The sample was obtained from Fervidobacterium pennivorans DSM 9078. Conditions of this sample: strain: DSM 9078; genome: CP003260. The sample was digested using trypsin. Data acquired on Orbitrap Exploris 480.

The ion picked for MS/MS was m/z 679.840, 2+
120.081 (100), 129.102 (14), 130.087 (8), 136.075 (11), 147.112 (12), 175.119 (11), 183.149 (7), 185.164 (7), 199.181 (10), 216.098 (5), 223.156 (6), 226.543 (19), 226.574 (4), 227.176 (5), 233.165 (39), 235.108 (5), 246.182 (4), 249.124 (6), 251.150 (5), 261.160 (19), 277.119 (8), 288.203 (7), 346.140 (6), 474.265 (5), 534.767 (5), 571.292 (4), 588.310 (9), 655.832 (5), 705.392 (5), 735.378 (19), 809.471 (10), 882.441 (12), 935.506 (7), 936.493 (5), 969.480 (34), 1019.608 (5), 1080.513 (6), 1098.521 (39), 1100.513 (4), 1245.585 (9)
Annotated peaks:
- 120.081: imm. F
- 175.119: y1
- 233.165: a2
- 235.108: internal SF
- 249.124: internal FE-CO
- 261.160: b2
- 277.119: internal FE
- 288.203: y2
- 474.265: y4
- 588.310: y5
- 735.378: y6
- 882.441: y7
- 969.480: y8
- 1080.513: y9-H2O
- 1098.521: y9
- 1245.585: y10
Interpretation: IFESFFNGEIR
Certainty: 99%
Calculated mass: 1357.6667 Da
Bond coverage: 9 of 10
Source protein: GLUG domain-containing protein (Ferpe_1573, H9UDP4)
Location: 337-347
Species: Fervidobacterium pennivorans
Observed mass: 1357.665 Da
Residues whose order the peaks leave open: G8-E9